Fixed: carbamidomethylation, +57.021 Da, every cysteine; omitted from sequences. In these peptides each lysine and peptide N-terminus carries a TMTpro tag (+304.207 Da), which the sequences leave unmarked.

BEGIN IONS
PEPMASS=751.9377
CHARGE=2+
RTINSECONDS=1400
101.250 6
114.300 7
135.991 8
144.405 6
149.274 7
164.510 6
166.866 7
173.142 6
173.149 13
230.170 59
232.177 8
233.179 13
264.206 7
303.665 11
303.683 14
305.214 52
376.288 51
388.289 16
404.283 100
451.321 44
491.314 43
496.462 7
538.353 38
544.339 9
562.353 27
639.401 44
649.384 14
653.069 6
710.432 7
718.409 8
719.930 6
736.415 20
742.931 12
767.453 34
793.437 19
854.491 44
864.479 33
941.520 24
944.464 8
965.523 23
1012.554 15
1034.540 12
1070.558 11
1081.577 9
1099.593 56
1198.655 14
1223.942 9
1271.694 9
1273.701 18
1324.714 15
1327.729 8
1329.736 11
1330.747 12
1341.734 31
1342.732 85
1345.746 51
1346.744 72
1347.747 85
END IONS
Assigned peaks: 451.321 (y1), 538.353 (y2), 639.401 (y3), 710.432 (y4), 767.453 (y5), 854.491 (y6), 941.520 (y7), 1012.554 (y8), 1099.593 (y9), 404.283 (b1), 491.314 (b2), 562.353 (b3), 649.384 (b4), 736.415 (b5), 793.437 (b6), 864.479 (b7), 965.523 (b8), 1081.577 (y9-H2O), 544.339 (b3-H2O), 718.409 (b5-H2O), 1034.540 (b9-H2O), 376.288 (a1), 742.931 (precursor-H2O²⁺), 305.214 (intact tag)
Best hit: VSASSGATSK [almost certain, 99%]
Calculated mass: 1501.8597 Da | Mass error: +0.8 ppm | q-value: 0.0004 | Source protein: Isoform 5 of Calpastatin (CAST, P20810-5) | Protein's organism: Homo sapiens | Measured neutral mass: 1501.861 Da | Order not shown by the fragments: none

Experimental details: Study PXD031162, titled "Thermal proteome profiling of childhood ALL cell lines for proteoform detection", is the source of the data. Organism of origin: Homo sapiens. The sample: material: cells; health: childhood B cell precursor acute lymphoblastic leukemia; extract: soluble protein after heat treatment; fraction: 56. The protein sample was treated with trypsin for digestion. Spectra were recorded on Q Exactive HF using HCD fragmentation.